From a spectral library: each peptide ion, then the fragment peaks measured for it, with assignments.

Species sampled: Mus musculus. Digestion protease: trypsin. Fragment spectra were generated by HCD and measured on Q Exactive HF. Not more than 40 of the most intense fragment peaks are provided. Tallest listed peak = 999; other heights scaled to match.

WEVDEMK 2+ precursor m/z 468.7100
616.331[999];
170.060[934];
159.092[913] "immonium W";
147.076[883];
129.102[876] "y1-H2O";
147.113[835] "y1";
691.361[726];
102.055[714] "immonium E";
517.246[643];
258.145[625];
386.204[604];
130.086[567] "y1-NH3";
120.081[555];
175.071[506];
129.066[484];
217.321[475];
344.201[421];
101.072[387];
346.697[375];
197.128[361];
257.160[338];
332.698[335];
278.153[334] "y2";
621.290[334] "y5";
275.171[325];
957.515[324];
294.666[306];
297.161[301];
750.333[299] "y6";
588.326[293];
593.318[287];
715.391[273];
130.065[266];
216.101[265];
604.331[260];
132.081[251];
110.072[242];
464.274[237];
692.376[236];
228.135[225]
Estimated confidence: 99%

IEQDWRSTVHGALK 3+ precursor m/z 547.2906
120.081[999];
110.072[560] "immonium H";
470.273[534];
215.139[450] "a2";
763.889[449] "y13^2";
577.826[390] "y10^2";
147.113[339] "y1";
617.343[332];
699.368[313] "y12^2";
129.103[297] "y1-H2O";
130.087[196] "y1-NH3";
243.134[188] "b2";
755.385[180] "y13-H2O^2+i";
634.294[176];
688.379[174];
691.349[168] "y12-NH3^2+i";
690.851[164] "y12-NH3^2";
662.376[158];
388.256[151] "y4";
754.885[151] "y13-H2O^2";
660.384[144];
284.172[133];
156.077[132];
217.689[131];
569.771[131];
867.426[130];
341.229[129];
880.926[128];
260.197[118] "y2";
102.055[117] "immonium E";
682.008[115];
244.093[114] "QD internal";
761.447[109];
690.363[109] "y12-H2O^2";
442.279[106];
357.250[105];
866.921[101];
266.162[98];
635.330[93];
525.319[93] "y5"
Estimated confidence: 99%

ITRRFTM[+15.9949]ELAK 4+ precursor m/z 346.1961
129.102[999] "y1-H2O";
147.113[935] "y1";
218.150[703] "y2";
130.086[629] "y1-NH3";
215.139[494] "b2";
480.275[485];
388.233[477] "b6^2";
448.277[419];
512.274[382];
494.273[363];
461.750[329] "b7^2";
429.752[300];
415.754[292];
578.320[285];
577.317[275];
102.056[263] "immonium E";
374.234[261];
366.220[254];
243.133[238];
379.227[238] "b6-H2O^2";
335.192[233];
428.260[211];
526.273[201] "b8^2";
364.214[198];
352.213[175];
248.161[173];
321.192[172];
438.267[168];
216.902[168];
216.880[150];
330.197[143] "precursor-CH4SO^4";
317.694[140];
331.234[135] "y3";
201.123[135] "y2-NH3";
442.267[133] "y4-H2O";
218.054[131];
249.185[129];
330.447[122] "precursor-CH4SO^4+i";
102.092[122];
200.139[119] "y2-H2O"
Estimated confidence: 99%